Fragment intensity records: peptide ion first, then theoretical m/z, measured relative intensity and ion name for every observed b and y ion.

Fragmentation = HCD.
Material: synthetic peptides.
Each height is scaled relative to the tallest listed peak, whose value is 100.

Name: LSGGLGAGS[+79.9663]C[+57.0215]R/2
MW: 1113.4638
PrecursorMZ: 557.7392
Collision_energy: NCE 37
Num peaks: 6
175.119 100 y1
201.123 70 b2
315.166 48 b4
335.150 64 y2
687.228 62 y6
1001.387 16 y10

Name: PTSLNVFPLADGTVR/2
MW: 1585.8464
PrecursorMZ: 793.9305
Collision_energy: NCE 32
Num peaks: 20
175.119 9 y1
199.108 20 b2
286.140 19 b3
399.224 5 b4
414.732 3 y8++
432.257 43 y4
488.267 2 y9++
513.267 21 b5
547.283 4 y5
612.335 17 b6
618.321 6 y6
731.405 7 y7
759.404 4 b7
828.457 100 y8
975.526 82 y9
1074.594 24 y10
1188.637 34 y11
1301.721 7 y12
1388.753 14 y13
1489.801 4 y14

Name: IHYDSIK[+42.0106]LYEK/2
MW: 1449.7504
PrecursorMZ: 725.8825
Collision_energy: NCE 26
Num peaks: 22
147.113 5 y1
251.150 81 b2
276.155 5 y2
414.214 18 b3
439.219 9 y3
450.235 3 b7++
506.777 2 b8++
529.241 5 b4
552.303 7 y4
616.273 2 b5
669.340 100 y10++
722.408 8 y5
729.357 3 b6
835.492 3 y6
899.462 7 b7
922.524 8 y7
1012.546 6 b8
1037.551 20 y8
1175.609 3 b9
1200.615 83 y9
1304.652 3 b10
1337.674 1 y10